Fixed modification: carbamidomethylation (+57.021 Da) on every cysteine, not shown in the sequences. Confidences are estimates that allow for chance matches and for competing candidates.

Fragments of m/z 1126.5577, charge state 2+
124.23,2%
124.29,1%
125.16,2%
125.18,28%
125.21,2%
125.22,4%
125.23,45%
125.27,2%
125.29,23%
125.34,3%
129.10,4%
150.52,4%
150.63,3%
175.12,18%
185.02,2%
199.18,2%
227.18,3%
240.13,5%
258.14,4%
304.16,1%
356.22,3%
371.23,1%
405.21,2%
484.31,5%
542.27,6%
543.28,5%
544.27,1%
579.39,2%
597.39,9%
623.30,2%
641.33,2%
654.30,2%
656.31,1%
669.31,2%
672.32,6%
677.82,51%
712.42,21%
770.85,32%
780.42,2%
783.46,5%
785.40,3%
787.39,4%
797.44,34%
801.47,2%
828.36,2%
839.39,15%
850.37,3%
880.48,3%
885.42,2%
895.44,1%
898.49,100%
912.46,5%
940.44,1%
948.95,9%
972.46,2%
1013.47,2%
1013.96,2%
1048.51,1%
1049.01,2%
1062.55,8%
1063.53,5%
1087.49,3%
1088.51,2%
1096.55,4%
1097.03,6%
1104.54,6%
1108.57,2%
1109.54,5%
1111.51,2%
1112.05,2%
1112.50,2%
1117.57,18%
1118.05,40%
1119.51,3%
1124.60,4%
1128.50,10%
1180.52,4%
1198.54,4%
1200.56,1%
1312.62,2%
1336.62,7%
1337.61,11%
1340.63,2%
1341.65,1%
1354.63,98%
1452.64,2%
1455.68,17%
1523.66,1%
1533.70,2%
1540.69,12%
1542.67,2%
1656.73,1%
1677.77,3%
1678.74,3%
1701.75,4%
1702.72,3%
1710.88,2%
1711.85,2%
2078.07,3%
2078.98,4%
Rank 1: IIEKIDADPESEDVRHTER 99%
PTMs: none | Chemical formula: C94H154N28O36 | Mass error: -3.2 ppm | Matched intensity: 63% | Backbone bonds with an ion: 13 of 18 | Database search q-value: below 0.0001 | Source protein: Vitamin B12-dependent ribonucleotide reductase (DWX27_15670, A0A3E4KYZ8) | Protein positions: 360-378
Annotation:
* 175.12 = y1+
* 199.18 = a2+
* 227.18 = b2+
* 240.13 = internal-EK-H2O
* 258.14 = internal-EK
* 304.16 = y2+
* 356.22 = b3+
* 371.23 = internal-IEK
* 405.21 = y3+
* 484.31 = b4+
* 542.27 = y4+
* 579.39 = b5-H2O+
* 597.39 = b5+
* 677.82 = y11++
* 712.42 = b6+
* 770.85 = y13++
* 783.46 = b7+
* 797.44 = y6+
* 828.36 = y14++
* 880.48 = b8-H2O+
* 895.44 = y7-NH3+
* 898.49 = b8+
* 912.46 = y7+
* 940.44 = y16-NH3++
* 948.95 = y16++
* 1013.47 = y17++
* 1111.51 = y9-NH3+
* 1112.50 = y9-NH3+ 13C
* 1118.05 = precursor-NH3++
* 1336.62 = y11-H2O+
* 1337.61 = y11-NH3+
* 1354.63 = y11+
* 1452.64 = y12-NH3+
* 1455.68 = b13+
* 1523.66 = y13-NH3+
* 1540.69 = y13+

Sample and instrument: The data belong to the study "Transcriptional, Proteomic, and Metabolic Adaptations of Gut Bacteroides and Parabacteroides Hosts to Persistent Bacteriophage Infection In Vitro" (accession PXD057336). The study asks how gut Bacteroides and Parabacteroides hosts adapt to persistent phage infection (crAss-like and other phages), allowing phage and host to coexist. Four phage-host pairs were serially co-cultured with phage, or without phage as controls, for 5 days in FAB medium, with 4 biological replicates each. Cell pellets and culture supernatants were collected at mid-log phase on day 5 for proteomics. Enzyme: trypsin. Spectra were recorded on Orbitrap Exploris 480 using HCD fragmentation.